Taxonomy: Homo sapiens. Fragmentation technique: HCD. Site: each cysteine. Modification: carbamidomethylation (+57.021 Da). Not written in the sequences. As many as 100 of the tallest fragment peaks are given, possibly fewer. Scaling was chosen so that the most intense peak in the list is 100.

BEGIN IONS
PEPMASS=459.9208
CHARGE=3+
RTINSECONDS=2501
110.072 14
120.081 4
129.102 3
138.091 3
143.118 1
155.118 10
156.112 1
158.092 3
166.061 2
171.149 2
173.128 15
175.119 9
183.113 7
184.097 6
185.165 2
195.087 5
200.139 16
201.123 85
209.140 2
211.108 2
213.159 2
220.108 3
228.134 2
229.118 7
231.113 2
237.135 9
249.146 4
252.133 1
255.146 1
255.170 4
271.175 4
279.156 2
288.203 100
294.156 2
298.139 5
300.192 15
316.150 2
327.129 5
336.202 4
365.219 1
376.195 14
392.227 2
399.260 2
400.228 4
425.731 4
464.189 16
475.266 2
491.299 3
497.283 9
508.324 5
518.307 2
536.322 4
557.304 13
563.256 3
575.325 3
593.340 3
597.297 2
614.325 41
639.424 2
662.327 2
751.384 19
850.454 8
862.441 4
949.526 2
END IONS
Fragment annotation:
| m/z | ion |
|---|---|
| 175.119 | y1 |
| 288.203 | y2 |
| 557.304 | y5 |
| 279.156 | y5(2+) |
| 614.325 | y6 |
| 751.384 | y7 |
| 376.195 | y7(2+) |
| 850.454 | y8 |
| 425.731 | y8(2+) |
| 949.526 | y9 |
| 475.266 | y9(2+) |
| 575.325 | y11(2+) |
| 229.118 | b2 |
| 316.150 | b3 |
| 158.092 | y1-NH3 |
| 271.175 | y2-NH3 |
| 597.297 | y6-NH3 |
| 211.108 | b2-H2O |
| 298.139 | b3-H2O |
| 201.123 | a2 |
| 185.165 | internal-LV-CO |
| 195.087 | internal-HG |
| 209.140 | internal-VH-CO |
| 213.159 | internal-LV |
| 237.135 | internal-VH |
| 294.156 | internal-VHG |
| 300.192 | internal-SLV |
| 327.129 | internal-GPGD |
| 336.202 | internal-VVH |
| 399.260 | internal-SLVV |
| 110.072 | immonium H |
Candidate peptides:
1. N[Deamidated]LSLVVHGPGDLR (0.99)
Modifications: deamidation on N1; Theoretical neutral mass: 1376.7412 Da; Precursor mass error: -0.5 ppm; Intensity explained: 72%; Protein match: Sorbitol dehydrogenase (SORD, Q00796); Organism: Homo sapiens; Order not fixed by the main ion series: N1-L2, P9-D11